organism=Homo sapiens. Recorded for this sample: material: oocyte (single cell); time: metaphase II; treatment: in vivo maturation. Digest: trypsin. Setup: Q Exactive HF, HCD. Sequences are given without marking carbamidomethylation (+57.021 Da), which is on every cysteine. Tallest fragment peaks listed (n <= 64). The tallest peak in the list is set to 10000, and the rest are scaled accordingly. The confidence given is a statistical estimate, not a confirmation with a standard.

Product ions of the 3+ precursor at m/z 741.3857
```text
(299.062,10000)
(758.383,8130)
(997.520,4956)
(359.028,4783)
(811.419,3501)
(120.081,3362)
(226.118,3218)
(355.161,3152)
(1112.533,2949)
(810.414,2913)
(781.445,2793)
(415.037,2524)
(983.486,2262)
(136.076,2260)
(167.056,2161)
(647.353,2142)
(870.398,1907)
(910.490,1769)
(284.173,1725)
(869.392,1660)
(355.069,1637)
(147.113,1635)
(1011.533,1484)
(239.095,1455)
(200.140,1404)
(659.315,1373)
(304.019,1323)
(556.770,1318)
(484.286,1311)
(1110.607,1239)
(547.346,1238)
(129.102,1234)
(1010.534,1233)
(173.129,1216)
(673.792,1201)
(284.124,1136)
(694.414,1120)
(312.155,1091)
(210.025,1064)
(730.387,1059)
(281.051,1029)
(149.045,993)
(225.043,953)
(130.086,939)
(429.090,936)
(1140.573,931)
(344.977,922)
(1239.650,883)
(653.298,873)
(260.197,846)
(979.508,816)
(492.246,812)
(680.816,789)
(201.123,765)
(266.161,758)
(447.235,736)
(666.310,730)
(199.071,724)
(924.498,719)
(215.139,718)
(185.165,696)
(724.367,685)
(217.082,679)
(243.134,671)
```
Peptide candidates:
  KGNFPDVPQELSESFSSLLK, very strong
Chemical formula: C100H156N24O33 | Theoretical neutral mass: 2221.1267 Da | Explained intensity: 42% | Backbone bonds with an ion: 12 of 19 | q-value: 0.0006 | Order taken from the database: K1-F4, P5-D6, P8-Q9, S16-L18
Annotated peaks: 120.081 immonium F, 129.102 y1-H2O, 130.086 y1-NH3, 147.113 y1, 260.197 y2, 312.155 PDV internal, 355.161 PQE internal, 447.235 b4, 492.246 b9 2+, 547.346 y5, 556.770 b10 2+, 659.315 b6, 666.310 PDVPQE internal, 694.414 y6, 724.367 y13-NH3 2+, 730.387 a7, 758.383 b7, 781.445 y7, 910.490 y8, 979.508 y9-H2O, 983.486 b9, 997.520 y9, 1110.607 y10, 1112.533 b10, 1239.650 y11